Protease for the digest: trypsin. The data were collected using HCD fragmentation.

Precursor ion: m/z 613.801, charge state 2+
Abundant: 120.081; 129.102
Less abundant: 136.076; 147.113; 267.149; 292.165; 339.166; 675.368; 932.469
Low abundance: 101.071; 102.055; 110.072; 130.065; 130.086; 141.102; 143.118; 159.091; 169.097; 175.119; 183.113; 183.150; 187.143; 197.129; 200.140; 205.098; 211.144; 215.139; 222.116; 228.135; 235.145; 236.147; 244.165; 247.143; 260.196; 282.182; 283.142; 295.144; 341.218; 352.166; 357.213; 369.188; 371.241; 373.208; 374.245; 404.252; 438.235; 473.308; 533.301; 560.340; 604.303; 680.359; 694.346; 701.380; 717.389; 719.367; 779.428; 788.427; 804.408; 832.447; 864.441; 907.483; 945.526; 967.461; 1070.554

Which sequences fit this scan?
FFGAEN(deam)SVNLK
Probability: 0.90

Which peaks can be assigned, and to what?
102.06: immonium E, 120.08: immonium F, 129.10: y1-H2O, 130.09: y1-NH3, 147.11: y1, 200.14: internal-NL-CO, 205.10: internal-FG, 228.14: internal-NL, 260.20: y2, 267.15: a2, 295.14: b2, 352.17: b3, 357.21: y3-NH3, 473.31: y4, 560.34: y5, 675.37: y6, 804.41: y7, 932.47: y9

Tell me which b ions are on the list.
b2 and b3.

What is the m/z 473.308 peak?
m/z 473.308 is due to y4, that is, the last 4 residues (VNLK), charge 1+.

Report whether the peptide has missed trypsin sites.
The peptide contains none.